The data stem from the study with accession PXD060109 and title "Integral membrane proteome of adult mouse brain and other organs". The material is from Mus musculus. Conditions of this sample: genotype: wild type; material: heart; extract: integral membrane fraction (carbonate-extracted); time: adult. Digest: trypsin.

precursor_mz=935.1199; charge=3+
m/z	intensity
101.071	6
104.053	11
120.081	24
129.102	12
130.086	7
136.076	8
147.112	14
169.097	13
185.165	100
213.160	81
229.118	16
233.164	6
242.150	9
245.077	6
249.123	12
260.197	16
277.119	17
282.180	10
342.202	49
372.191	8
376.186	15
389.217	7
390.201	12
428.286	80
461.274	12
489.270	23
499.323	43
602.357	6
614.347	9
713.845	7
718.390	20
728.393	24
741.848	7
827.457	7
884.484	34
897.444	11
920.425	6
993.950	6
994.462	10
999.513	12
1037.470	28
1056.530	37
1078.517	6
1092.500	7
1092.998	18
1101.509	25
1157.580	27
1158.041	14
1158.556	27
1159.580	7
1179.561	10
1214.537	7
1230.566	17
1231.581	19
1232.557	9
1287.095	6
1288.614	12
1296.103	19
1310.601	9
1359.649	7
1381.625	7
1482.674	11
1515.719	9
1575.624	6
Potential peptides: {"IVEFLQSFDEITAMTGDGVNDAPALK with a sodium ion in place of a proton (+21.982 Da) (unlocalised)": 0.90}
Protein: Sarcoplasmic/endoplasmic reticulum calcium ATPase 2 (Atp2a2, O55143)
Measured neutral mass: 2802.338 Da
Annotated peaks: 101.071: imm(Q); 104.053: imm(M); 120.081: imm(F); 129.102: y1-H2O; 130.086: y1-NH3; 147.112: y1; 169.097: int AP; 185.165: a2; 213.160: b2; 229.118: int VE; 242.150: int LQ; 249.123: int EF-CO; 260.197: y2; 277.119: int EF; 282.180: int PAL; 342.202: b3; 372.191: int EFL-H2O; 376.186: int VEF; 389.217: int FLQ; 390.201: int EFL; 428.286: y4; 461.274: a4; 489.270: b4; 499.323: y5; 602.357: b5; 614.347: y6; 728.393: y7; 827.457: y8; 884.484: y9; 920.425: y18 2+; 993.950: y19 2+; 999.513: y10; 1037.470: y20 2+; 1056.530: y11; 1092.500: y21-H2O 2+; 1092.998: y21-NH3 2+; 1101.509: y21 2+; 1157.580: y12; 1158.041: y22 2+; 1230.566: b10; 1231.581: y23 2+; 1287.095: y24-H2O 2+; 1288.614: y13; 1296.103: y24 2+; 1359.649: y14; 1515.719: b13